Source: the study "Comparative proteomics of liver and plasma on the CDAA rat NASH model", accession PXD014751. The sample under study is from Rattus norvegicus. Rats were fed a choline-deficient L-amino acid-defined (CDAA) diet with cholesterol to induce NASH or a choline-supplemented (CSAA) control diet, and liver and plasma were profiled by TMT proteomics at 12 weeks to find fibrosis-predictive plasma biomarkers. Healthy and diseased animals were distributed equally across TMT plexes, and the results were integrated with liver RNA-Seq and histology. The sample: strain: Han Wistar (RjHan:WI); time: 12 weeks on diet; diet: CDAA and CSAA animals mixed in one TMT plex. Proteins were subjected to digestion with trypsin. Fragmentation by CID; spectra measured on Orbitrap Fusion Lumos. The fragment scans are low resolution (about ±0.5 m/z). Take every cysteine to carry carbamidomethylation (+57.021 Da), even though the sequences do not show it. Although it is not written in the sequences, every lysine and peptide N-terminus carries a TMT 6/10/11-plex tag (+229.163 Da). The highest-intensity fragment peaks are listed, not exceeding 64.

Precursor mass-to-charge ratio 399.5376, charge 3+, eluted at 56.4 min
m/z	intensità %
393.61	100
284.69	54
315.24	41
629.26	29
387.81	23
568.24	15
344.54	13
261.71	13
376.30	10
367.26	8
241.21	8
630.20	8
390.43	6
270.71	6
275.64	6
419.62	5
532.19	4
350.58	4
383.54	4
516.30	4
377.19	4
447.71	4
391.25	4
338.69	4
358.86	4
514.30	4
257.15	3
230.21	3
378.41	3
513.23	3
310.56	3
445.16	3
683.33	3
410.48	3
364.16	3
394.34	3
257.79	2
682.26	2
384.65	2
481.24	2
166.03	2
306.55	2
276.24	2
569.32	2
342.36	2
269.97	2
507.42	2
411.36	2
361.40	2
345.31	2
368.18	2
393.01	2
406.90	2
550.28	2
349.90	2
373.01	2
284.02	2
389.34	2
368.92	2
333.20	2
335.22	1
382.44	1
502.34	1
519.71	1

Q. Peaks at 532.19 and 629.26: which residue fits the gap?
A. The observed gap, 97.07, agrees with the residue mass of proline (P), 97.05.

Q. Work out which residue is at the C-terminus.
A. Residue: phenylalanine (F).

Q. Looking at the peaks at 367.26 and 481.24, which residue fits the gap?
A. gap=113.98; residue=asparagine (N); residue mass=114.04

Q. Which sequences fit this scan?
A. HNSPSAAHF 99%

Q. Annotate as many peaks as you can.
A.
y1: 166.03
b3^2+: 284.69
y6^2+: 315.24
b8^3+: 344.54
b1: 367.26
b1 isotope: 368.18
prec-18^3+: 393.61
y4: 445.16
b7^2+: 447.71
b2: 481.24
b8^2+: 516.30
y5: 532.19
b3: 568.24
b3 isotope: 569.32
y6: 629.26
y6 isotope: 630.20

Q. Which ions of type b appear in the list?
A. b1, b2, b3, b7 and b8.